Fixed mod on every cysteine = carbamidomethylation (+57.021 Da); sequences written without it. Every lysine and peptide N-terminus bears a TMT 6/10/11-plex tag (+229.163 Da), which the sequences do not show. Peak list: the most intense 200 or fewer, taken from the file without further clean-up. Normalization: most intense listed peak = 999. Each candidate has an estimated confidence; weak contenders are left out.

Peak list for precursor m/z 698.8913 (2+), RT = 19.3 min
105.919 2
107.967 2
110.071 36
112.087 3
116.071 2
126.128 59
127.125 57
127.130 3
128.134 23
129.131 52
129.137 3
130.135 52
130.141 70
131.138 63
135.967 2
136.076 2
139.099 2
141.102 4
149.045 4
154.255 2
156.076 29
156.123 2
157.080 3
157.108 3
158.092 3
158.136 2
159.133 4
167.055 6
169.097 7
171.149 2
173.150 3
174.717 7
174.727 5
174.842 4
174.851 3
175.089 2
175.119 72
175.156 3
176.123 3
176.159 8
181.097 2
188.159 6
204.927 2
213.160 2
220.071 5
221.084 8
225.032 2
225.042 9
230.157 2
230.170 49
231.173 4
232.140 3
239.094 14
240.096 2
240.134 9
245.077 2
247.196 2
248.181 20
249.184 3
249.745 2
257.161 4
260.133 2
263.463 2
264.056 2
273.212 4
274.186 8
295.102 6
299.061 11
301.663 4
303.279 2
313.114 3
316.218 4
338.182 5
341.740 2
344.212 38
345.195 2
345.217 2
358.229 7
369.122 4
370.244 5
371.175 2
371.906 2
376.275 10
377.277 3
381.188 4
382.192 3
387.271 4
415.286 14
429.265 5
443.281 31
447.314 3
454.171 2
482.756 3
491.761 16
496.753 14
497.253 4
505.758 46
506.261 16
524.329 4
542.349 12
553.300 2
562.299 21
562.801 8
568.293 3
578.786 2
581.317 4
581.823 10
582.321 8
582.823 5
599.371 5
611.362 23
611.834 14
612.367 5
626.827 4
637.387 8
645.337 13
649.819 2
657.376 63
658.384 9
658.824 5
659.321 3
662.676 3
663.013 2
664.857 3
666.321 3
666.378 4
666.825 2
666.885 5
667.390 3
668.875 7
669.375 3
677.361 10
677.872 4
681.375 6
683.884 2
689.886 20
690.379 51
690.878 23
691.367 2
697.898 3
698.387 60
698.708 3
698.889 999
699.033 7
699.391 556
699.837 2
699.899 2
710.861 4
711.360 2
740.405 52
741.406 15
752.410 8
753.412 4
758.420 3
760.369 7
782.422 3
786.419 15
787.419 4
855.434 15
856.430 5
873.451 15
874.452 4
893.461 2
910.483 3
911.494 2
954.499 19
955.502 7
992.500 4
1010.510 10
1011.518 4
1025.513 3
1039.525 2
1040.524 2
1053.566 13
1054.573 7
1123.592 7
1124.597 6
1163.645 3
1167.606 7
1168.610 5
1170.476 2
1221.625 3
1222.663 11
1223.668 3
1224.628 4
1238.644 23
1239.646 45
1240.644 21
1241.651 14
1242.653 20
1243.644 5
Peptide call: NVVDESHIVR (confidence 99%)
Molecular formula: C57[13C]4H102N17[15N]O19; Theoretical neutral mass: 1395.7673 Da; Precursor error: +0.5 ppm; Explained intensity: 80%; Bond coverage: 9 of 9; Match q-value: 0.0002; Protein match: General secretion pathway protein GspE (DQK91_08705, A0A6P1ZHJ6); Position in protein: 70-79; Neutral mass: 1395.768 Da
Fragment ions:
110.071: immonium H
112.087: immonium R-NH3
126.128: reporter ion
127.125: reporter ion
127.130: reporter ion
128.134: reporter ion
129.131: reporter ion
129.137: reporter ion
130.135: reporter ion
130.141: reporter ion
131.138: reporter ion
157.108: y1-H2O
158.092: y1-NH3
175.119: y1
176.123: y1 iso1
213.160: IV internal
230.170: whole tag
231.173: whole tag iso1
245.077: DE internal
257.161: y2-NH3
274.186: y2
316.218: a1
338.182: SHI internal
344.212: b1
345.217: b1 iso1
370.244: y3-NH3
387.271: y3
415.286: a2
443.281: b2
496.753: b7-H2O²⁺
497.253: b7-H2O²⁺ iso1
505.758: b7²⁺
506.261: b7²⁺ iso1
524.329: y4
542.349: b3
553.300: b8-H2O²⁺
562.299: b8²⁺
562.801: b8²⁺ iso1
611.362: y5
611.834: b9²⁺
612.367: y5 iso1
657.376: b4
658.384: b4 iso1
689.886: precursor-H2O²⁺
690.379: precursor-NH3²⁺
690.878: precursor-NH3²⁺ iso1
698.889: precursor²⁺
699.391: precursor²⁺ iso1
740.405: y6
741.406: y6 iso1
758.420: a5
786.419: b5
787.419: b5 iso1
855.434: y7
856.430: y7 iso1
873.451: b6
874.452: b6 iso1
954.499: y8
955.502: y8 iso1
992.500: b7-H2O
1010.510: b7
1011.518: b7 iso1
1053.566: y9
1054.573: y9 iso1
1123.592: b8
1124.597: b8 iso1
1222.663: b9
1223.668: b9 iso1

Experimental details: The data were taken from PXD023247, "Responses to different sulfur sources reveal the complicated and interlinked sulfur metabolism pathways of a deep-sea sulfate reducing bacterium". Species sampled: Oceanidesulfovibrio marinus. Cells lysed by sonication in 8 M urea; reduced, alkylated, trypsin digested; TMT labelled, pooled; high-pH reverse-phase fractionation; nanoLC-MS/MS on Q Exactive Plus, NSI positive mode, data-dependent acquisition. Recorded for this sample: run type: fraction series; strain: CS1; material: cells. Peptides were generated by digestion with trypsin. Fragment spectra were generated by HCD and measured on Q Exactive Plus.